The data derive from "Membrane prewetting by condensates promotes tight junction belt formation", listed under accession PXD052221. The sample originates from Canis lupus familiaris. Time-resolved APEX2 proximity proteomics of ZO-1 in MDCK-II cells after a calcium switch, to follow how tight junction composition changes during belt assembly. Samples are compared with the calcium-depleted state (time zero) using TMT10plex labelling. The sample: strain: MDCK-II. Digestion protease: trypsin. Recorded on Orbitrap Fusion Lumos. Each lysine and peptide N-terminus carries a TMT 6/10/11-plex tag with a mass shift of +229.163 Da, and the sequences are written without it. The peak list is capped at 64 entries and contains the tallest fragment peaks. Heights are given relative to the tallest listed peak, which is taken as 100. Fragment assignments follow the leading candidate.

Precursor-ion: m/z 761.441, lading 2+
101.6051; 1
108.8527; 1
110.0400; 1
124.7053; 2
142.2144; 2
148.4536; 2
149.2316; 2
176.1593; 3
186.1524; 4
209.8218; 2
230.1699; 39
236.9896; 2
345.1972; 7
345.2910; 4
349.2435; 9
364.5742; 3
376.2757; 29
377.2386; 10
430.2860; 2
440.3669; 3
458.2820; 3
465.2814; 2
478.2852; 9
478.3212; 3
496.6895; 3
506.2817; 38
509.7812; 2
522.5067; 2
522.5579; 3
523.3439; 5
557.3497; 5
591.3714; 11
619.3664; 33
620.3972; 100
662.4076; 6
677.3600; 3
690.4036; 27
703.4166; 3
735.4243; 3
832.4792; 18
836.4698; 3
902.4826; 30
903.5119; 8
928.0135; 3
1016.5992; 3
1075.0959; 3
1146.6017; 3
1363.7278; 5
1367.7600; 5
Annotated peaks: 230.1699 [cleaved tag], 349.2435 [a1], 376.2757 [y1], 377.2386 [b1], 478.2852 [a2], 506.2817 [b2], 523.3439 [y2], 591.3714 [a3], 619.3664 [b3], 620.3972 [y3], 662.4076 [a4], 690.4036 [b4], 735.4243 [y4], 832.4792 [y5], 902.4826 [b6], 903.5119 [y6], 1016.5992 [y7], 1146.6017 [b8]
Sequence: FELAPDPFK - 0.99
Formula: C68[13C]8H114N12[15N]2O18; Cleavages seen: 8 of 8; Order taken from the database: none